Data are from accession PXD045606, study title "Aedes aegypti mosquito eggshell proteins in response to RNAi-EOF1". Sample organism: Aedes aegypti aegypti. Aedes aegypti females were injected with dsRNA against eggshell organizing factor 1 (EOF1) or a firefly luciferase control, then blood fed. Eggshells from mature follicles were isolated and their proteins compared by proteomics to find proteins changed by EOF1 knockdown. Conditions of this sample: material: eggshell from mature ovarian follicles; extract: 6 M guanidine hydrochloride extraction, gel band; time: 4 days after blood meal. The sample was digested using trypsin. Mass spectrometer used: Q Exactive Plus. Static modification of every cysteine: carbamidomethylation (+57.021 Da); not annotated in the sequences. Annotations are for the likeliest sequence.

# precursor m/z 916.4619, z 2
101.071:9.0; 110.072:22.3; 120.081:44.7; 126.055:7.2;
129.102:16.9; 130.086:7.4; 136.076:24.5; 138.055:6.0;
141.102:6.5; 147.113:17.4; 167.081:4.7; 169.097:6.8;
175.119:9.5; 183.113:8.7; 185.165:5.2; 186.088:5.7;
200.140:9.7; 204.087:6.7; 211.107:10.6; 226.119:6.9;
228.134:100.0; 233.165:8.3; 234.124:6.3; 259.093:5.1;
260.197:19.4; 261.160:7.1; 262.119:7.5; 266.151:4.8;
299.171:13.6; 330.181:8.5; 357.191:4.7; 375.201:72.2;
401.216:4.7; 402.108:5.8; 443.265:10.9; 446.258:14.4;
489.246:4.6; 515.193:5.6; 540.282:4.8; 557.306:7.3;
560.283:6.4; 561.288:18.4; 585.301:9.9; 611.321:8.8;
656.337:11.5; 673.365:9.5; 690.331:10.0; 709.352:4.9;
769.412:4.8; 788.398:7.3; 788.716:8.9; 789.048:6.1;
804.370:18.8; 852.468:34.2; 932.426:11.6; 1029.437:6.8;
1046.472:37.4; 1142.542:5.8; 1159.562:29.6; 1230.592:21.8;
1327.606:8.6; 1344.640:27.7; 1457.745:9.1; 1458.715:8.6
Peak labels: 147.113: y1 | 260.197: y2 | 446.258: y4 | 561.288: y5 | 690.331: y6 | 804.370: y7 | 932.426: y8 | 1046.472: y9 | 1159.562: y10 | 1230.592: y11 | 1344.640: y12 | 228.134: b2 | 375.201: b3 | 673.365: b6 | 129.102: y1-H2O | 130.086: y1-NH3 | 1029.437: y9-NH3 | 1142.542: y10-NH3 | 1327.606: y12-NH3 | 211.107: b2-NH3 | 357.191: b3-H2O | 585.301: b5-NH3 | 656.337: b6-NH3 | 200.140: a2 | 186.088: internal NA | 233.165: internal FL-CO | 234.124: internal NF-CO | 261.160: internal FL | 262.119: internal NF | 299.171: internal LNA | 489.246: internal NFLN | 101.071: immonium Q | 120.081: immonium F
Plausible peptides:
- LNFLNALNQNEDADLK - confident
Formula: C79H126N22O28 | Monoisotopic mass: 1830.9112 Da | Intensity explained: 69% | Precursor neutral mass: 1830.909 Da